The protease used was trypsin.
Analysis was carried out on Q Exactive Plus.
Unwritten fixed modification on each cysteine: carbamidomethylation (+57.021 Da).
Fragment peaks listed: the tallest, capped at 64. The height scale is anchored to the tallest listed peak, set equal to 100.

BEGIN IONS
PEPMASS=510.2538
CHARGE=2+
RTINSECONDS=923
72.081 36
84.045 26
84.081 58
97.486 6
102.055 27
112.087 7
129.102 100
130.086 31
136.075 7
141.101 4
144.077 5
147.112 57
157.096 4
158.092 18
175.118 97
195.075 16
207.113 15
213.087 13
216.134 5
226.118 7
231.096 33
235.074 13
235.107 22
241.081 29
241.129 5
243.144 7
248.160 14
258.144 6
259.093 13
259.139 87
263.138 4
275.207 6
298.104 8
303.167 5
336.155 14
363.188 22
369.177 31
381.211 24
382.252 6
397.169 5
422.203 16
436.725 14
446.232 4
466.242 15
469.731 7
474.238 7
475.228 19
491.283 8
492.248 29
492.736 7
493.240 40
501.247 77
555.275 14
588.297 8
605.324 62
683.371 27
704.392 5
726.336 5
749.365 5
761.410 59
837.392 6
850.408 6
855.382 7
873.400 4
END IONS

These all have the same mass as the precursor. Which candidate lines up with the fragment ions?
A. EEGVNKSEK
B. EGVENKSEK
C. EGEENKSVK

A.

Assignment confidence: 0.99
Marked peaks: y1-H2O+ (129.10), precursor-H2O++ (501.25), y5+ (605.32), y7+ (761.41), imm. K-NH3 (84.08), y1+ (147.11), imm. V (72.08), a2+ (231.10), y1-NH3+ (130.09), b2-H2O+ (241.08), a1+ (102.06), imm. E-H2O (84.05), y7++ (381.21), y3+ (363.19), y8-H2O++ (436.73), b2+ (259.09), y5-NH3+ (588.30), y4+ (491.28), b3-H2O+ (298.10), internal NK (243.14), b8-H2O+ (855.38), y2-H2O+ (258.14), internal KS (216.13), y6+ (704.39), b7-H2O+ (726.34), y5++ (303.17), b4-H2O+ (397.17), b8+ (873.40), internal GV (157.10)